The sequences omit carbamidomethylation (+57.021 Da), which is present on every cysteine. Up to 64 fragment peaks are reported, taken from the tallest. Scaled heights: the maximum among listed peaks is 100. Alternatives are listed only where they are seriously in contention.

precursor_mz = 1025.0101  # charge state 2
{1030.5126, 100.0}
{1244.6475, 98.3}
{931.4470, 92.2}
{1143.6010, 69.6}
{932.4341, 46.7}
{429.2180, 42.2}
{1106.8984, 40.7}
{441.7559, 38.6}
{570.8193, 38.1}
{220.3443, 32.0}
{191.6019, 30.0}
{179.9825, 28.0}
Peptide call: LGGSDFDLTIVDGALDAVDR - 0.60; none of these - 0.40
Observed mass: 2048.006 Da
Annotated peaks:
ion	m/z
y9	931.4470
y10	1030.5126
y11	1143.6010
y12	1244.6475

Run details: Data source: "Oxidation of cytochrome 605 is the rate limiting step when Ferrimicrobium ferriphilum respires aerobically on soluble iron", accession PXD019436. Sample origin: Ferrimicrobium acidiphilum DSM 19497. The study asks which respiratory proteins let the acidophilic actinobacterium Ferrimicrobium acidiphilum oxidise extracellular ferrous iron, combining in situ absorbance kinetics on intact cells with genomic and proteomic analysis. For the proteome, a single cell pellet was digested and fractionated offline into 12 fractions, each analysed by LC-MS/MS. Sample details: strain: DSM 19497; material: cells. enzyme=trypsin. Mass spectrometer Orbitrap Fusion, fragmentation HCD.